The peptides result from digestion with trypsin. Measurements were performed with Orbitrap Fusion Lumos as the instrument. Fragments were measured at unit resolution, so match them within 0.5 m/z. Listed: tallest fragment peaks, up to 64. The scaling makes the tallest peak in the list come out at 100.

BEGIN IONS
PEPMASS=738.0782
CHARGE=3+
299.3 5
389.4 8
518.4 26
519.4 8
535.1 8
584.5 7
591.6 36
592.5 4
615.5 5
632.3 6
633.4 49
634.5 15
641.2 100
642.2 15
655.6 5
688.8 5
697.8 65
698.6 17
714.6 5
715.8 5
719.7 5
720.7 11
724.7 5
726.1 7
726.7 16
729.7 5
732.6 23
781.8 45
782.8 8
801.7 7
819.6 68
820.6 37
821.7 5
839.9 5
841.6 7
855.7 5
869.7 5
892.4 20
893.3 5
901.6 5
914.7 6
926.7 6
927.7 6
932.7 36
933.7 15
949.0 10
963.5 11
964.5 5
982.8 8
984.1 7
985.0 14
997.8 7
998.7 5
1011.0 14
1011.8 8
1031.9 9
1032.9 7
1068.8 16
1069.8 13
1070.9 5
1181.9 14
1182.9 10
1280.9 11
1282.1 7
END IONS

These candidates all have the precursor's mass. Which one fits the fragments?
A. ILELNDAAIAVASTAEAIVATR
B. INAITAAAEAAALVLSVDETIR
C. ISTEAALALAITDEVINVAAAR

Best fit: B
Matching b and y ions: 2 for A, 17 for B and 3 for C.

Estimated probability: 99%
Fragment assignments:
389.4: y3
518.4: y4
633.4: y5
732.6: y6
819.6: y7
932.7: y8
1031.9: y9
299.3: b3
584.5: b6
655.6: b7
726.7: b8
855.7: b9
926.7: b10
997.8: b11
1068.8: b12
535.1: b12++
1181.9: b13
591.6: b13++
1280.9: b14
641.2: b14++
697.8: b15++
963.5: b20++
615.5: y5-H2O
714.6: y6-H2O
801.7: y7-H2O
914.7: y8-H2O
841.6: y17-H2O++
892.4: y18-H2O++
781.8: b17-H2O++
1011.0: b21-H2O++
519.4: y4 isotope
634.5: y5 isotope
820.6: y7 isotope
933.7: y8 isotope
998.7: b11 isotope
1032.9: y9 isotope
1069.8: b12 isotope
1182.9: b13 isotope
1282.1: b14 isotope